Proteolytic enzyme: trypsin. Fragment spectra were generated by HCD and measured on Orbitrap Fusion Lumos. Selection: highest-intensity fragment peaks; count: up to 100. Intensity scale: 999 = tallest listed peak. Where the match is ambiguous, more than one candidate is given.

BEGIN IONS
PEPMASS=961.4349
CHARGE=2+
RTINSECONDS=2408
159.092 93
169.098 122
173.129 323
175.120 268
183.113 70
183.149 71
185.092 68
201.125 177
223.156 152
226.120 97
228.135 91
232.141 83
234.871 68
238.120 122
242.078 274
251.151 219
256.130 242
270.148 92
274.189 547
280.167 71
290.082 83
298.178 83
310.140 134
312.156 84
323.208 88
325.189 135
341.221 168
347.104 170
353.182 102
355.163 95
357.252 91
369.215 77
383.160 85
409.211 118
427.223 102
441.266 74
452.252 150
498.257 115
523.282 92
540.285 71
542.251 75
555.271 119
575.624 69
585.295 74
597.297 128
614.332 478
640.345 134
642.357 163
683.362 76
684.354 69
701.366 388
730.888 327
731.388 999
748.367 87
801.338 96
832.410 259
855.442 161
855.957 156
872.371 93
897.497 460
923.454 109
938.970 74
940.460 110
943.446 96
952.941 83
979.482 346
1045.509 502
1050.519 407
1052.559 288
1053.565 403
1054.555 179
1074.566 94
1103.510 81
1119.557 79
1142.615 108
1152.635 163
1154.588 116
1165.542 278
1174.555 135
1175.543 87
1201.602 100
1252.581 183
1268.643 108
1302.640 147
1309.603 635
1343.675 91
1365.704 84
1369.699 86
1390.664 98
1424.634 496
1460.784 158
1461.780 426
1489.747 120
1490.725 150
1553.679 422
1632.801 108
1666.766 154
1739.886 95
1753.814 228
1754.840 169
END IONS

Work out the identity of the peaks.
{"y1": 175.12, "y2": 274.19, "y5": 614.33, "y6": 701.37, "y7": 832.41, "y8": 979.48, "y9": 1050.52, "y10": 1165.54, "y11": 1252.58, "y12": 1309.60, "y13": 1424.63, "y14": 1553.68, "y15": 1666.77, "y16": 1753.81, "b2": 169.10, "b3": 256.13, "b4": 369.22, "b5": 498.26, "b9": 872.37, "y5-NH3": 597.30, "y6-H2O": 683.36, "b3-H2O": 238.12, "a3": 228.14, "a4": 341.22, "prec-NH3^2+": 952.94, "int PSL-H2O": 280.17, "int PSL": 298.18, "int PSLE": 427.22, "int PSLED": 542.25}

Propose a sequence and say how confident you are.
APSLEDGSDAFMSPQDVR - confident

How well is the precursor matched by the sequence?
m/z calculated: 961.4335. Resulting error: +1.5 ppm.